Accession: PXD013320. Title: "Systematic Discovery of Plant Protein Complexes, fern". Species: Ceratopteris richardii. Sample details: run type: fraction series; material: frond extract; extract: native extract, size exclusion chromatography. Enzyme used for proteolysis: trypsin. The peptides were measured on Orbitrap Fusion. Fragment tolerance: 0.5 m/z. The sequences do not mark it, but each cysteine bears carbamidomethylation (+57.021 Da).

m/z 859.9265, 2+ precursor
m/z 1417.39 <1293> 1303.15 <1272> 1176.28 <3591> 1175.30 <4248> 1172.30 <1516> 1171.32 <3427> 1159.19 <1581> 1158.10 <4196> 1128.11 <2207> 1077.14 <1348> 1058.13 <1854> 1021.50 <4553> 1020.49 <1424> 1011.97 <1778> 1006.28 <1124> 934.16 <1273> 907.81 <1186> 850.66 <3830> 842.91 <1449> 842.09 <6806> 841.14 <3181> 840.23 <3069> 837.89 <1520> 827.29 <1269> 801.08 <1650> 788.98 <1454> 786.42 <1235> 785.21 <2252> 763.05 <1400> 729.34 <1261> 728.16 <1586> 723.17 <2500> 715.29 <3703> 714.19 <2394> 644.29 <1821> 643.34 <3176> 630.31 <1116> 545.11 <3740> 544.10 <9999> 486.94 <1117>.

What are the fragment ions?
544.10 [y5+], 545.11 [y5+ iso1], 643.34 [y6+], 714.19 [y7+], 715.29 [y14++], 785.21 [y8+], 788.98 [y15++], 850.66 [prec-H2O++], 934.16 [b9+], 1171.32 [y12+], 1172.30 [y12+ iso1], 1175.30 [b12+], 1176.28 [b12+ iso1]

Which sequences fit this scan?
AAFEEGNNTAAVGALQR [0.99]